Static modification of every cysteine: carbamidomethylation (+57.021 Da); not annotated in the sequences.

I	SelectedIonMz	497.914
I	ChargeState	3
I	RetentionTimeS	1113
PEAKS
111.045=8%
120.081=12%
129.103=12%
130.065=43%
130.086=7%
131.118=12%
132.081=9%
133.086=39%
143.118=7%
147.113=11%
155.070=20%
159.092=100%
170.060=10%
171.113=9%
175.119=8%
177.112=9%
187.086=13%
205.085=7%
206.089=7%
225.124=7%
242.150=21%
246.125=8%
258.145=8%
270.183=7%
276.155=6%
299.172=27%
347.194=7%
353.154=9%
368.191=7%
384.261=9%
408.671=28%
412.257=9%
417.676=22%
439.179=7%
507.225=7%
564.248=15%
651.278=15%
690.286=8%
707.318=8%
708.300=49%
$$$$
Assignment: LQGIVSWGSGCAQ[Deamidated]K
Posterior probability: 99%
PTMs: deamidation on Q13; Calculated mass: 1490.7188 Da; Backbone bonds with an ion: 10 of 13; From protein: Serine protease 1 (PRSS1, P00760); Location: 210-223; Protein's organism: Bos taurus; Precursor neutral mass: 1490.720 Da
Marked peaks:
m/z 129.10: y1-H2O
m/z 130.09: y1-NH3
m/z 143.12: GI-CO internal
m/z 147.11: y1
m/z 159.09: imm. W
m/z 171.11: GI internal
m/z 225.12: b2-NH3
m/z 242.15: b2
m/z 258.15: y2-H2O
m/z 270.18: GIV internal
m/z 276.16: y2
m/z 299.17: b3
m/z 347.19: y3
m/z 384.26: a4
m/z 412.26: b4
m/z 439.18: y8-NH3²⁺
m/z 507.23: y4
m/z 564.25: y5
m/z 651.28: y6
m/z 690.29: y7-H2O
m/z 708.30: y7

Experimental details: The study covers Homo sapiens and Mus musculus. enzyme=trypsin. How were the ions fragmented? By HCD.